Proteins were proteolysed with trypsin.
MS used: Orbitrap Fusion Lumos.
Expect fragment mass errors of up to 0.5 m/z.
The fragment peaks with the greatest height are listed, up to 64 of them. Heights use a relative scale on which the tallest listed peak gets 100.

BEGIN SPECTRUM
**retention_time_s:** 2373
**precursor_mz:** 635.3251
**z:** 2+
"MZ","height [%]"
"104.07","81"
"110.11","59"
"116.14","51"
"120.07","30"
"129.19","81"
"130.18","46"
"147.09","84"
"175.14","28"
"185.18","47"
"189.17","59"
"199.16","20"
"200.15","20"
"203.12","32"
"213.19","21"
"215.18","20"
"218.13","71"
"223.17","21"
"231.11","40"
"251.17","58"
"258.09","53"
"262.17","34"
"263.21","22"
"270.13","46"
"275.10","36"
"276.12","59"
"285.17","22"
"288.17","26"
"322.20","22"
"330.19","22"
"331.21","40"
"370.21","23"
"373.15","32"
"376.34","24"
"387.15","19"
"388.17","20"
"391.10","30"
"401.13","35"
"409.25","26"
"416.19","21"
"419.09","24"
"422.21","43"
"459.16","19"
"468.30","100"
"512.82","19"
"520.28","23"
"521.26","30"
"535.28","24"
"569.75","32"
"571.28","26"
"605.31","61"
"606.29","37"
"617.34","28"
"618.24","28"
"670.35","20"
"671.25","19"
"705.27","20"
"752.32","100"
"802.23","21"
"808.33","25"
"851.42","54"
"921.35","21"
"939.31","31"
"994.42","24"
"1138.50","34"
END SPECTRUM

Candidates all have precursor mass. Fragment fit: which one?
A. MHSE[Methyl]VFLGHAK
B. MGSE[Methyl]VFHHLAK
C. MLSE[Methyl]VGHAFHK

Choice B (MGSE[Methyl]VFHHLAK). The b and y ion matches total 6 for A, 16 for B and 4 for C.

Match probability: 90%
Peaks accounted for: {"147.09": "y1", "218.13": "y2", "331.21": "y3", "468.30": "y4", "605.31": "y5", "752.32": "y6", "851.42": "y7", "994.42": "y8", "1138.50": "y10", "569.75": "y10^2+", "189.17": "b2", "276.12": "b3", "419.09": "b4", "802.23": "b7", "939.31": "b8", "200.15": "y2-H2O", "258.09": "b3-H2O", "401.13": "b4-H2O", "921.35": "b8-H2O", "391.10": "a4", "110.11": "imm(H)", "120.07": "imm(F)"}